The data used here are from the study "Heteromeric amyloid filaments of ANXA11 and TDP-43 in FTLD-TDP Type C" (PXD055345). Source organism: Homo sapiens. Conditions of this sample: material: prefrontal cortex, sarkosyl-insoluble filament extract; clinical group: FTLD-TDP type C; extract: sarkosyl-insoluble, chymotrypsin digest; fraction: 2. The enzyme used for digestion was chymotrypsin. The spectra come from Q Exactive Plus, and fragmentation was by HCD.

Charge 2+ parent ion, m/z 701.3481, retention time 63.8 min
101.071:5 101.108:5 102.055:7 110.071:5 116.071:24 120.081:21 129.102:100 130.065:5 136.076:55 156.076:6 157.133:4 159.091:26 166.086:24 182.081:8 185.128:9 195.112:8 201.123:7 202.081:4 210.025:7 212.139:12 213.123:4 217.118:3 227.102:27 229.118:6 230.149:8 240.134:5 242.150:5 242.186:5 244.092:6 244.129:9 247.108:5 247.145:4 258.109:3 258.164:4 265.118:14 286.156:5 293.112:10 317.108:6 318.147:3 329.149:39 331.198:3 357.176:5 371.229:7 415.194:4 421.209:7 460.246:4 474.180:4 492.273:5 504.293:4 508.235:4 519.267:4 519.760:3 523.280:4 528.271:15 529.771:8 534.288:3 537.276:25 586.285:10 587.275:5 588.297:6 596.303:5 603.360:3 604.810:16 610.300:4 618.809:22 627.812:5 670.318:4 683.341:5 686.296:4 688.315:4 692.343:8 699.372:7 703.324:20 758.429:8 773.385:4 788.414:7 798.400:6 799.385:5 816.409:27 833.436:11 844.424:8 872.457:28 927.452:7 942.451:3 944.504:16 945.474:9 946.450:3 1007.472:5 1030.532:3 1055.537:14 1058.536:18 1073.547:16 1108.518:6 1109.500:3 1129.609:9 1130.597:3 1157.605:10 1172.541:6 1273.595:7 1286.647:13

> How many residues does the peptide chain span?
Length: 11 residues.

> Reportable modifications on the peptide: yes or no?
No, nothing to report.

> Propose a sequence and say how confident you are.
KTTEQDLKEYF [99%]

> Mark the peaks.
m/z 101.071: immonium Q
m/z 101.108: a1
m/z 102.055: immonium E
m/z 120.081: immonium F
m/z 136.076: immonium Y
m/z 166.086: y1
m/z 212.139: b2-H2O
m/z 213.123: b2-NH3
m/z 230.149: b2
m/z 329.149: y2
m/z 331.198: b3
m/z 357.176: int(QDL)
m/z 371.229: int(LKE)
m/z 421.209: int(KEY)
m/z 474.180: int(TEQD)
m/z 528.271: b9-H2O++
m/z 534.288: int(LKEY)
m/z 537.276: b9++
m/z 586.285: y4
m/z 588.297: b5
m/z 610.300: b10-NH3++
m/z 618.809: b10++
m/z 686.296: b6-NH3
m/z 692.343: precursor-H2O++
m/z 699.372: y5
m/z 703.324: b6
m/z 788.414: a7
m/z 798.400: b7-H2O
m/z 799.385: b7-NH3
m/z 816.409: b7
m/z 942.451: y7
m/z 944.504: b8
m/z 1055.537: b9-H2O
m/z 1073.547: b9
m/z 1172.541: y9
m/z 1273.595: y10

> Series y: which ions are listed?
y1, y2, y4, y5, y7, y9 and y10.